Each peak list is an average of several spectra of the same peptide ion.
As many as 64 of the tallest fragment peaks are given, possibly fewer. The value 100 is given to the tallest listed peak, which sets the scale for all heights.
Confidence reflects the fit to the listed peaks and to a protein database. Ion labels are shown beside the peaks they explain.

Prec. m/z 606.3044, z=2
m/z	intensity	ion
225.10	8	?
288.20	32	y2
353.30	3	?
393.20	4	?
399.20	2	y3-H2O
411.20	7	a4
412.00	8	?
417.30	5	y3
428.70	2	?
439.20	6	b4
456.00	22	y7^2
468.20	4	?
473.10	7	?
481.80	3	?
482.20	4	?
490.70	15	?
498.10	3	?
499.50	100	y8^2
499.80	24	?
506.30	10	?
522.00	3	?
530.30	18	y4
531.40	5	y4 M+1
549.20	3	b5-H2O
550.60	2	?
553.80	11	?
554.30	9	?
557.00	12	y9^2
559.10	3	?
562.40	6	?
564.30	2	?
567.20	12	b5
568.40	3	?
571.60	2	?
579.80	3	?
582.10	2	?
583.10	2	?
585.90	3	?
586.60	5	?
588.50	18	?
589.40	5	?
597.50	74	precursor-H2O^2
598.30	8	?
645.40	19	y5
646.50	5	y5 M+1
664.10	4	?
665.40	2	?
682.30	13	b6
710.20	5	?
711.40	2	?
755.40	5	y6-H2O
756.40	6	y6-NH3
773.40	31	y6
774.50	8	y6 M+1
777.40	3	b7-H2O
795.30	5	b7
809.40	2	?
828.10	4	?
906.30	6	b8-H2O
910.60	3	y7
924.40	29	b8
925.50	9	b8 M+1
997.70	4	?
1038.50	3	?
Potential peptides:
  VDSHQDLELR - 0.99
PTMs: none
Molecular formula: C50H82N16O19
Calculated monoisotopic mass: 1210.5942 Da
Explained intensity: 68%
Backbone bonds with an ion: 8 of 9

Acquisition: Sample origin: Schizosaccharomyces pombe. Method used for fragmentation: CID. Low-resolution MS/MS; allow 0.5 m/z on fragment masses.